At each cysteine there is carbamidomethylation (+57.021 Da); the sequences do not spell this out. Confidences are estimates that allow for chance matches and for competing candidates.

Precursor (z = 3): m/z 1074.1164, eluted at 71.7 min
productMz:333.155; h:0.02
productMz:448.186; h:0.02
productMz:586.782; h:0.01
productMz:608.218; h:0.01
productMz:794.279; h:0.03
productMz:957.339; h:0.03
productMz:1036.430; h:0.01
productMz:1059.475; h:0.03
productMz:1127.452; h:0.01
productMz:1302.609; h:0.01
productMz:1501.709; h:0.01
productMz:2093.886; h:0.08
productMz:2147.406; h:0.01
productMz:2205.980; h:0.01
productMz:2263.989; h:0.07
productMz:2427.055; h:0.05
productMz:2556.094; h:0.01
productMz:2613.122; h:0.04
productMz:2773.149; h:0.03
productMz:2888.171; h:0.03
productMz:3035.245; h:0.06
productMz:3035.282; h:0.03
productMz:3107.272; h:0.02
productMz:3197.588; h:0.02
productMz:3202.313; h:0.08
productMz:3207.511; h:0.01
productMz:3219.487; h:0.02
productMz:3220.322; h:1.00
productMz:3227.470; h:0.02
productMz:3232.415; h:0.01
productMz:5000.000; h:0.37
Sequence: NAFDCGEYGIGCCTNSLELGCDCLGHIK
How sure: good
Calculated mass: 3219.3188 Da
Precursor mass error: +2.7 ppm
Residues whose order the peaks leave open: N1-A2, G9-I10, G11-N15, S16-E18, G20-K28
Assignments: b3 at 333.155, b4 at 448.186, y10++ at 586.782, b5 at 608.218, b7 at 794.279, b8 at 957.339, y9 at 1059.475, b10 at 1127.452, y13 at 1501.709, y18 at 2093.886, y20 at 2263.989, y21 at 2427.055, y22 at 2556.094, y23 at 2613.122, y24 at 2773.149, y25 at 2888.171, y26 at 3035.245, precursor at 3220.322

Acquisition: Sample organism: Adineta vaga. Protein digestion was performed with trypsin. Note that the instrument was timsTOF Pro.